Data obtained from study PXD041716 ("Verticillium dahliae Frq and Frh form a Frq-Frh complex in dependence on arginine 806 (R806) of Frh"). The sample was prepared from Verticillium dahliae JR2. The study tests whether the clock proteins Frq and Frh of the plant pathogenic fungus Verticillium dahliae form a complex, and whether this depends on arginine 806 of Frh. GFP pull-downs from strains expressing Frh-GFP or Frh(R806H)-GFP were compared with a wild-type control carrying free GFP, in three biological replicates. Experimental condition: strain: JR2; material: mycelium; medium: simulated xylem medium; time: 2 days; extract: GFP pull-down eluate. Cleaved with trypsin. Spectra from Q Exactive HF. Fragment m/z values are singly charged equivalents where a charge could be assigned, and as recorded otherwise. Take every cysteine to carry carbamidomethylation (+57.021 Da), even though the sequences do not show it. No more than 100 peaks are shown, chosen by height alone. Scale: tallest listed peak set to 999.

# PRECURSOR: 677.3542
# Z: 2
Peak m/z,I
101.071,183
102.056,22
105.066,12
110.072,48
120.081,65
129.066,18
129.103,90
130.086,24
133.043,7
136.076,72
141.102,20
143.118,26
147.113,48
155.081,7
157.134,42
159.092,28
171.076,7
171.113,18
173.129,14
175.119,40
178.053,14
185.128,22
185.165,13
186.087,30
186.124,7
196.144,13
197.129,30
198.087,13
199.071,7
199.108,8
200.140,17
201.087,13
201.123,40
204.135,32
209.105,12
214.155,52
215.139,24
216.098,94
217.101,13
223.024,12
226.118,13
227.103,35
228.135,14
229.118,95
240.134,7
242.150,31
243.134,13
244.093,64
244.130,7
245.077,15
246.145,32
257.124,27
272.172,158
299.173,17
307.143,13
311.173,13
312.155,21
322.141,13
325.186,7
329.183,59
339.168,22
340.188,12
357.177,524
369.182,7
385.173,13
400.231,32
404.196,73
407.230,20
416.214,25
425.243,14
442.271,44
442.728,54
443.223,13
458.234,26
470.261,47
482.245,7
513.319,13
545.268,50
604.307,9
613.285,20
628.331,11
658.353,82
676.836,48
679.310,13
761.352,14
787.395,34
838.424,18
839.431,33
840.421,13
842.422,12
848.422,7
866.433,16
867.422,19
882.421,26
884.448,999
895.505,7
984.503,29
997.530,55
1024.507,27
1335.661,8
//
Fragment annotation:
y1 175.119
y2 272.172
y4 458.234
y5 545.268
y6 658.353
y7 787.395
y8 884.448
y8++ 442.728
y9 997.530
b2 229.118
b3 357.177
b4 470.261
y8-H2O 866.433
y8-NH3 867.422
b3-H2O 339.168
a2 201.123
a3 329.183
internal-PE-CO 199.108
internal-QI-CO 214.155
internal-EL-CO 215.139
internal-DQ-CO 216.098
internal-PE 227.103
internal-QI 242.150
internal-EL 243.134
internal-DQ 244.093
internal-IPE 340.188
internal-PELSGE 613.285
Q immonium 101.071
E immonium 102.056
internal-DQ-CO 13C 217.101
Top hit: LDQIPELSGEPR, near certain, 99%
Matched intensity: 66%
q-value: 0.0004